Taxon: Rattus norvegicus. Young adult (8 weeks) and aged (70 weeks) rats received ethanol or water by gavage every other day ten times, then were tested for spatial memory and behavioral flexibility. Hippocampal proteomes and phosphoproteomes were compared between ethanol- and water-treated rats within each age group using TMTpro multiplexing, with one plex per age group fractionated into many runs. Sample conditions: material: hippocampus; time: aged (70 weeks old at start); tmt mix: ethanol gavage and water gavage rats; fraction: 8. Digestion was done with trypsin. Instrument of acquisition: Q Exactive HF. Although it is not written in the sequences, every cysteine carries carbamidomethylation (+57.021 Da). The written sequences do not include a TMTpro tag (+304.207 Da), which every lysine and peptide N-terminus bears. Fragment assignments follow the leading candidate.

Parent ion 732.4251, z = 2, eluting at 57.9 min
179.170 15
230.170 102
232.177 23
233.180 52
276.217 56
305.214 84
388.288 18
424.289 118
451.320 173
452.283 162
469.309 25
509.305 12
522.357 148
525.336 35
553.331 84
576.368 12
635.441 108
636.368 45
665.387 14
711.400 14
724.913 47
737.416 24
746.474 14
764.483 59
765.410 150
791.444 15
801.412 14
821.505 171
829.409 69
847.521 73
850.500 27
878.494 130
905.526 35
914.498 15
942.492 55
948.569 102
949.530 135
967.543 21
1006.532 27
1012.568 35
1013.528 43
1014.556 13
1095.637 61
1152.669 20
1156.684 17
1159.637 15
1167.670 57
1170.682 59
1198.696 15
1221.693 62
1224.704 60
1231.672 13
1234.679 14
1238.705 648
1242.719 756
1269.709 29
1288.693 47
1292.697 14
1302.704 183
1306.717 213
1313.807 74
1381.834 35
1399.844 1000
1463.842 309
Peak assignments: 305.214 is intact tag; 424.289 is a1; 451.320 is y1; 452.283 is b1; 522.357 is y2; 525.336 is a2; 553.331 is b2; 635.441 is y3; 636.368 is b3-CH4SO; 746.474 is y4-H2O; 764.483 is y4; 765.410 is b4-CH4SO; 801.412 is a4; 829.409 is b4; 847.521 is y5-CH4SO; 878.494 is b5-CH4SO; 914.498 is a5; 942.492 is b5; 948.569 is y6-CH4SO; 949.530 is b6-CH4SO; 1012.568 is y6; 1013.528 is b6; 1463.842 is precursor
Call: FTM[Oxidation]ELAK
Confidence: 0.99
Runners-up: -
Formula: C54[13C]14H112N10[15N]4O18S
Matched intensity: 34%
Cleavages seen: 6 of 6
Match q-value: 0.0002
Source protein: Glutamate dehydrogenase 1, mitochondrial (Glud1, P10860)
Protein's organism: Rattus norvegicus
Measured neutral mass: 1462.836 Da